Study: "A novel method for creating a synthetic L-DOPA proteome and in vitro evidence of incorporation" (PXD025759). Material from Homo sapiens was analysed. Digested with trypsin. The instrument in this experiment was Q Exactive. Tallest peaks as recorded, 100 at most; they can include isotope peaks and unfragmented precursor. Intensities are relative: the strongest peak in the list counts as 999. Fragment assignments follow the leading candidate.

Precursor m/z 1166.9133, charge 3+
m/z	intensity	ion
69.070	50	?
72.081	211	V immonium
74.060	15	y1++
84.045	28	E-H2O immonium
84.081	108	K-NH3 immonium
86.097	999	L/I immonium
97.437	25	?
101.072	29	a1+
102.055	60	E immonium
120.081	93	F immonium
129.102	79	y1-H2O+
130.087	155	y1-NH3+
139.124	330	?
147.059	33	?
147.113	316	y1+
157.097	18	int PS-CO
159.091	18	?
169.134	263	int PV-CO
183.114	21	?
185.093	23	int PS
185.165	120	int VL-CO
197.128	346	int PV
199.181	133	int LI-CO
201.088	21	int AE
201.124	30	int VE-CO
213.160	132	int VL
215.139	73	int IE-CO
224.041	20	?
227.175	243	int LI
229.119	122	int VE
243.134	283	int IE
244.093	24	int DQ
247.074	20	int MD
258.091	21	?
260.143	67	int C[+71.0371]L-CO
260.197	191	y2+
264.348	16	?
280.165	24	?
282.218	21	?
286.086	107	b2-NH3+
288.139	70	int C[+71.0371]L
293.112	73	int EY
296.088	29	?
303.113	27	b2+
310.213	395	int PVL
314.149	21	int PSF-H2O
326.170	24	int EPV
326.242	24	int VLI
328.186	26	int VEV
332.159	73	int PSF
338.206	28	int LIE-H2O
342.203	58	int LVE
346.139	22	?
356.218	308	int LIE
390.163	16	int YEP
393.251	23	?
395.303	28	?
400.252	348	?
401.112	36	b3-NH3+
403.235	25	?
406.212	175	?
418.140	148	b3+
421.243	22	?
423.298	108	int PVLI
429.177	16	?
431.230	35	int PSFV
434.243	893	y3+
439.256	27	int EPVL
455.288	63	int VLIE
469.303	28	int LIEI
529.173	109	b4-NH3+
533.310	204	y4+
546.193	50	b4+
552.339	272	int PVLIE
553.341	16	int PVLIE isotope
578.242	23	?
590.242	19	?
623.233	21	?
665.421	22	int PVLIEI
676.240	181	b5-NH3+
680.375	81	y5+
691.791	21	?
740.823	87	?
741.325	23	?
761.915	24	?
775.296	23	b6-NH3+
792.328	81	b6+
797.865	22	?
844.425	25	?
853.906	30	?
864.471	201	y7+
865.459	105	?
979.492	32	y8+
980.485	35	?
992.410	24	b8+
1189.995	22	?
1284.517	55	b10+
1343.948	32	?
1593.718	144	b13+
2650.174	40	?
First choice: QC[+71.0371]DQFVAEYEPVLIEILVEVMDPSFVC[+71.0371]LK (confidence 99%)
Elemental formula: C159H248N34O48S3
Precursor mass error: +0.2 ppm
Matched intensity: 82%
Backbone bonds with an ion: 14 of 28
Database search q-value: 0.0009
Neutral mass: 3497.718 Da
Order taken from the database: Q1-C2, F5-V6, A7-E8, Y9-E10, P11-L13, I14-M21, P23-S24